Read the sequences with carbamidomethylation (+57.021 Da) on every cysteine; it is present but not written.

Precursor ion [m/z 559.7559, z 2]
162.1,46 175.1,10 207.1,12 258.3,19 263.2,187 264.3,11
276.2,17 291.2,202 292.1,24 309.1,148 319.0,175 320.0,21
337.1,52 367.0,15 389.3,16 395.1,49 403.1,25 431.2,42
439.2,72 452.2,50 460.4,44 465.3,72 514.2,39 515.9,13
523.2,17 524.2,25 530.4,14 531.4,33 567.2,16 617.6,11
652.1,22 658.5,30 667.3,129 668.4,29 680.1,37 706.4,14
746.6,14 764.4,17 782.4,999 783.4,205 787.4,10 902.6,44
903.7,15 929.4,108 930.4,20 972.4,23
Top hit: (ac)-FFDDIYEK
Assignment confidence: 0.80
Precursor neutral mass: 1117.497 Da
Interpreted peaks:
276.2	y2
439.2	y3
667.3	y5
782.4	y6
929.4	y7
465.3	y7^2+
337.1	b2
452.2	b3
567.2	b4
972.4	b7
319.0	b2-H2O
162.1	a1
309.1	a2
668.4	y5 isotope
783.4	y6 isotope
930.4	y7 isotope

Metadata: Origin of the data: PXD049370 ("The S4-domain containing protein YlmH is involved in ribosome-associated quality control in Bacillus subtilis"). Sample from Bacillus subtilis subsp. subtilis str. 168. The sample: strain: 168; material: cells; medium: LB; extract: anti-FLAG affinity pull-down, in-gel tryptic digest. Peptides were generated by digestion with trypsin. For these measurements the instrument was Q Exactive Plus. Fragment masses are of low resolution, good to about 0.5 m/z.